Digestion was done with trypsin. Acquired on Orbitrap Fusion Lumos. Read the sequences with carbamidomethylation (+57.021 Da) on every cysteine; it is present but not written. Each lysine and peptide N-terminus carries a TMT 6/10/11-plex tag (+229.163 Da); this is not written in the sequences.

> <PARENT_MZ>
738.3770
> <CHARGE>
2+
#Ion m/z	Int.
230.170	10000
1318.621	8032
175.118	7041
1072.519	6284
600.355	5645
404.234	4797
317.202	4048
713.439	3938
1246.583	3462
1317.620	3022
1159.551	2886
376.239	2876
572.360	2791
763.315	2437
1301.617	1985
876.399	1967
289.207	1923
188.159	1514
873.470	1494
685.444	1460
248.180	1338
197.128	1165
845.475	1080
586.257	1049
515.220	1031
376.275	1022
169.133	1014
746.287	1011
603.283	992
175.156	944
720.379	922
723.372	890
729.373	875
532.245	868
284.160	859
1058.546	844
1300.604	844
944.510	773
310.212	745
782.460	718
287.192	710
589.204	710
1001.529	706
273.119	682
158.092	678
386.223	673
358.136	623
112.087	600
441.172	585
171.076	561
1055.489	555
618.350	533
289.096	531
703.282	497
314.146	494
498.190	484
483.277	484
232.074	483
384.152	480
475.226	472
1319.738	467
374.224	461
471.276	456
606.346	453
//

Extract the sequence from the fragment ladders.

The precursor m/z of 738.3770 at charge 2+ translates to a neutral mass of 1474.739 Da.

Start at 19.018 (water plus a proton) and follow the y series from the C-terminus:
y1 175.118: +156.100 = R
y ion 475.226: +300.108 = a mass that would fit H + Y, or N + W
y ion 532.245: +57.019 = G
y ion 603.283: +71.038 = A
y ion 763.315: +160.032 = C(+57.02)
y ion 876.399: +113.084 = L/I
y ion 1072.519: +196.120 = a mass that would fit P + V
y ion 1159.551: +87.032 = S
The gap from the last y ion to the whole peptide (MH+) is 316.20, which corresponds to S with the terminal +229.16

b ladder as read from the N-terminus, with a proton (1.007) as the base:
b1 317.202: +316.195 = S with the terminal +229.16
b2 404.234: +87.032 = S
b4 600.355: +196.121 = a mass that would fit P + V
b5 713.439: +113.084 = L/I
b6 873.470: +160.031 = C(+57.02)
b7 944.510: +71.040 = A
b8 1001.529: +57.019 = G
b9 1058.546: +57.017 = G
The gap from the last b ion to the whole peptide (MH+, less water) is 399.19, which corresponds to a stretch that the mass alone does not identify

Across the two ladders, b 1058.546 to the complement of y 175.118: 243.09 = a mass that would fit D + Q, or E + N, or G + W

So far the sequence reads SS[196.121 Da]LCAGG[243.09 Da]R, with masses in place of the unread parts. Mass does not tell L from I, so L stands for either.

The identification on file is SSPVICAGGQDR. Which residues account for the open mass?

The gap of 196.121 is PV, calculated 196.121.
The gap of 243.09 is QD, calculated 243.086.
The peptide's calculated mass is 1474.740 Da.

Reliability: near certain, 99%
Fragment assignments:
| m/z | ion |
|---|---|
| 230.170 | tag ion |
| 175.118 | y(1) |
| 1072.519 | y(10) |
| 600.355 | b(4) |
| 404.234 | b(2) |
| 317.202 | b(1) |
| 713.439 | b(5) |
| 1159.551 | y(11) |
| 376.239 | a(2) |
| 572.360 | a(4) |
| 763.315 | y(7) |
| 876.399 | y(8) |
| 289.207 | a(1) |
| 873.470 | b(6) |
| 685.444 | a(5) |
| 197.128 | int(PV) |
| 845.475 | a(6) |
| 586.257 | y(6)-NH3 |
| 515.220 | y(5)-NH3 |
| 169.133 | int(PV-CO) |
| 746.287 | y(7)-NH3 |
| 603.283 | y(6) |
| 729.373 | precursor-H2O++ |
| 532.245 | y(5) |
| 284.160 | int(SPV) |
| 1058.546 | b(9) |
| 944.510 | b(7) |
| 310.212 | int(PVI) |
| 1001.529 | b(8) |
| 273.119 | y(2)-NH3 |
| 158.092 | y(1)-NH3 |
| 386.223 | b(2)-H2O |
| 358.136 | int(GGQD) |
| 112.087 | imm. R-NH3 |
| 1055.489 | y(10)-NH3 |
| 289.096 | int(CAG) |
| 314.146 | int(AGGQ) |
| 483.277 | b(3)-H2O |
| 232.074 | int(CA) |
| 475.226 | y(4) |